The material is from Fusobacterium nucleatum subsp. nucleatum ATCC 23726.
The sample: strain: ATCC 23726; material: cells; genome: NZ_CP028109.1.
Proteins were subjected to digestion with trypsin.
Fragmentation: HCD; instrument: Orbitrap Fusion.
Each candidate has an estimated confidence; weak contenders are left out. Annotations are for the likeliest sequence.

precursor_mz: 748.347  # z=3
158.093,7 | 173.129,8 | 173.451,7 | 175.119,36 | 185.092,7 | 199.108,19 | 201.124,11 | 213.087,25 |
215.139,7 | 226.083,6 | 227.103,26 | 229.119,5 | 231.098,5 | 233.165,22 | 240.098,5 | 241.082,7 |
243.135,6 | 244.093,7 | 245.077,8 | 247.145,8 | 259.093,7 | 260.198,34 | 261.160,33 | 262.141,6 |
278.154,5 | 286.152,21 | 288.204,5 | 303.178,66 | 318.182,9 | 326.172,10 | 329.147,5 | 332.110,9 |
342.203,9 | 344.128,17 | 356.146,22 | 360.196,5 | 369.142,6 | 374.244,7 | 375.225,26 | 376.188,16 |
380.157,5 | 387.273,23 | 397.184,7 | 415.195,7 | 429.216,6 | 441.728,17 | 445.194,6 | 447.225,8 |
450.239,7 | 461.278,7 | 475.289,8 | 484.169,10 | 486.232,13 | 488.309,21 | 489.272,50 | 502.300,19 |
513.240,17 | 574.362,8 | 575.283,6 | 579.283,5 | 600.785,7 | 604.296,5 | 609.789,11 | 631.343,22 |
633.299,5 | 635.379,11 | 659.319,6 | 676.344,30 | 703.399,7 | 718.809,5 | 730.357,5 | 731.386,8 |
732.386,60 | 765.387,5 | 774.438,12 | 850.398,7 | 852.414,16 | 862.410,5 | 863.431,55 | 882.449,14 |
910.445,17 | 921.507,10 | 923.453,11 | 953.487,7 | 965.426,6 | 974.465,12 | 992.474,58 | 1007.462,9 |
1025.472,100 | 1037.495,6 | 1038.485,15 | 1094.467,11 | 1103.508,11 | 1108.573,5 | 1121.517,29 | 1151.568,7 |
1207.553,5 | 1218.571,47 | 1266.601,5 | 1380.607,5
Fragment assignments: 175.119 y1 | 288.204 y2 | 387.273 y3 | 502.300 y4 | 631.343 y5 | 732.386 y6 | 863.431 y7 | 992.474 y8 | 1121.517 y9 | 1218.571 y10 | 609.789 y10 2+ | 676.344 b5 | 910.445 b7 | 1025.472 b8 | 513.240 b8 2+ | 1380.607 b11 | 158.093 y1-NH3 | 974.465 y8-H2O | 1103.508 y9-H2O | 600.785 y10-H2O 2+ | 659.319 b5-NH3 | 730.357 b6-NH3 | 1007.462 b8-H2O | 882.449 a7 | 185.092 int(DP-CO) | 199.108 int(PE-CO) | 213.087 int(DP) | 227.103 int(PE) | 231.098 int(TE) | 241.082 int(EE-H2O) | 245.077 int(ED) | 259.093 int(EE) | 286.152 int(RE) | 356.146 int(PEE) | 445.194 int(TEDV)
Proposed peptide: KREFDAYDPEEMTEDVIR, probability 99%
Elemental formula: C96H147N25O35S; Theoretical neutral mass: 2242.0212 Da; Explained intensity: 52%; Cleavages seen: 12 of 17; Taxon: Fusobacterium nucleatum; Residues the ladder does not order: K1-D5, A6-Y7
Likely also present: MPDLNASSVETAMK/2 at m/z 747.35, with 278.154 y2 | 344.128 b3 | 450.239 y4 | 579.283 y5 | 765.387 y7 | 852.414 y8 | 923.453 y9 | 1037.495 y10